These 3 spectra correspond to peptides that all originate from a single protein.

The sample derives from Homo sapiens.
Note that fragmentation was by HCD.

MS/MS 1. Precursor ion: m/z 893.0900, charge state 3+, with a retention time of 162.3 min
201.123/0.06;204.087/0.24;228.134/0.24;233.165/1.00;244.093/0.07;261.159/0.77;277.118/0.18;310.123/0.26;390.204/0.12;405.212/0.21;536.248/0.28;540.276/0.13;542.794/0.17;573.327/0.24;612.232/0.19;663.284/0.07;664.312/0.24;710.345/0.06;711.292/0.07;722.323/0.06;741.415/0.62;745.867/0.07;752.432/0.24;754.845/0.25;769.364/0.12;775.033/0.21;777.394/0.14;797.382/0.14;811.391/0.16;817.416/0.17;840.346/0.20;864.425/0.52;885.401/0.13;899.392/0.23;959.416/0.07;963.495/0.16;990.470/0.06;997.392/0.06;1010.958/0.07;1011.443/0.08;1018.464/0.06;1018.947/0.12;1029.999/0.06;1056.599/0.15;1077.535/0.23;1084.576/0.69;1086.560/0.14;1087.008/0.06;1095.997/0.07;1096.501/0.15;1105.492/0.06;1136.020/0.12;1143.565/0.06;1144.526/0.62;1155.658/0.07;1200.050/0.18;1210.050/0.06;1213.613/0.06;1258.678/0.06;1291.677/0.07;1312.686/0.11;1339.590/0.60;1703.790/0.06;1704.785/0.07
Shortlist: {"IFEPGLGMEHC(+57.02)DTLNVSLQMGSNK": "98%"}
Peak assignments: {"405.212": "y4", "536.248": "y5", "664.312": "y6", "777.394": "y7", "864.425": "y8", "963.495": "y9", "1077.535": "y10", "1291.677": "y12", "1703.790": "y15", "1010.958": "y18²⁺", "1095.997": "y20²⁺", "1144.526": "y21²⁺", "261.159": "b2", "390.204": "b3", "1087.008": "y20-H2O²⁺", "1136.020": "y21-NH3²⁺", "1200.050": "b22-H2O²⁺", "233.165": "a2", "201.123": "int SL", "228.134": "int LN", "277.118": "int FE", "1096.501": "y20²⁺ iso1", "1704.785": "y15 iso1"}

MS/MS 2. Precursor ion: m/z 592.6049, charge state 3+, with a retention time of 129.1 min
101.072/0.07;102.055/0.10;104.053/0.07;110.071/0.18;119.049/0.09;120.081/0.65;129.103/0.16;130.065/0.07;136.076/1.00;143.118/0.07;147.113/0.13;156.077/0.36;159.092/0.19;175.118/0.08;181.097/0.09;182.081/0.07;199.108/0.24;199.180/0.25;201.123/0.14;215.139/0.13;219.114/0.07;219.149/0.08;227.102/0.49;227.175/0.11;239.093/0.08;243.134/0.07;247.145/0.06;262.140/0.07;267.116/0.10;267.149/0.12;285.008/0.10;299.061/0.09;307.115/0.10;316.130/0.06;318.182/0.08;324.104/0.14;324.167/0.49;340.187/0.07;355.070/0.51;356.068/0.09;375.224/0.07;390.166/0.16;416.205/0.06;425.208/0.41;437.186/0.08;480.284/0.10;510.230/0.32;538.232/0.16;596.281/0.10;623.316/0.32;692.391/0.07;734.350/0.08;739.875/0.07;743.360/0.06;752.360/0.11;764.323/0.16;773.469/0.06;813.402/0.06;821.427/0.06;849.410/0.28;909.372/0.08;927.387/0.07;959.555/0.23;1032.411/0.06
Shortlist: {"YC(+57.02)LTPEYPELGEPAH": "99%"}
Peak assignments: {"156.077": "y1", "324.167": "y3", "510.230": "y5", "623.316": "y6", "752.360": "y7", "849.410": "y8", "425.208": "y8²⁺", "324.104": "b2", "437.186": "b3", "538.232": "b4", "764.323": "b6", "927.387": "b7", "734.350": "y7-H2O", "416.205": "y8-H2O²⁺", "909.372": "b7-H2O", "181.097": "int TP-H2O", "199.108": "int TP", "215.139": "int LT", "227.102": "int PE", "243.134": "int EL", "340.187": "int PEL", "390.166": "int PEY", "102.055": "immonium E", "110.071": "immonium H", "136.076": "immonium Y"}

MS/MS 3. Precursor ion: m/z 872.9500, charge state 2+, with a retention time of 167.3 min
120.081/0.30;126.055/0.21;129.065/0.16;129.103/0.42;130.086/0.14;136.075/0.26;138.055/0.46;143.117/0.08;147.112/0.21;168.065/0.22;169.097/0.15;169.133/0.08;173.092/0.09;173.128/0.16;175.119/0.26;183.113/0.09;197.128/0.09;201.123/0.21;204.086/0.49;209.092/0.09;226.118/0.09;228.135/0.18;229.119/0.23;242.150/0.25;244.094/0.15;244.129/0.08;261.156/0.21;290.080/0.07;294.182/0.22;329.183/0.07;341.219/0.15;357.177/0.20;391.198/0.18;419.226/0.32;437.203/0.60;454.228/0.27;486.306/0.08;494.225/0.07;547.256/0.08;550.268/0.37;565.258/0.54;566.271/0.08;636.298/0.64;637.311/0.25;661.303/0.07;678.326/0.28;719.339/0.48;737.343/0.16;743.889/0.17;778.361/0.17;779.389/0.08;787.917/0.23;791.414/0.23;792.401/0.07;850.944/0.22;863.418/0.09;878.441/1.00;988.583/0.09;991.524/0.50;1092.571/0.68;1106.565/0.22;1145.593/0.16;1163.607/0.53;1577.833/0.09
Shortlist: {"QPLDQATISLQMGTNK": "99%"}
Peak assignments: {"147.112": "y1", "261.156": "y2", "419.226": "y4", "550.268": "y5", "678.326": "y6", "791.414": "y7", "878.441": "y8", "991.524": "y9", "1092.571": "y10", "1163.607": "y11", "226.118": "b2", "454.228": "b4", "129.103": "y1-H2O", "130.086": "y1-NH3", "244.129": "y2-NH3", "661.303": "y6-NH3", "1145.593": "y11-H2O", "209.092": "b2-NH3", "437.203": "b4-NH3", "565.258": "b5-NH3", "636.298": "b6-NH3", "737.343": "b7-NH3", "173.092": "int AT", "173.128": "int IS-CO", "183.113": "int IS-H2O", "201.123": "int IS", "229.119": "int LD", "242.150": "int LQ", "244.094": "int DQ", "329.183": "int SLQ", "357.177": "int LDQ"}

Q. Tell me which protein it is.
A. Calponin-1 (CNN1, P51911).

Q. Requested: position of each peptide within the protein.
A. QPLDQATISLQMGTNK (197-212), IFEPGLGMEHCDTLNVSLQMGSNK (228-251), YCLTPEYPELGEPAH (272-286).

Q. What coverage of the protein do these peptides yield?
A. The covered part amounts to 55 of 297 residues (19%).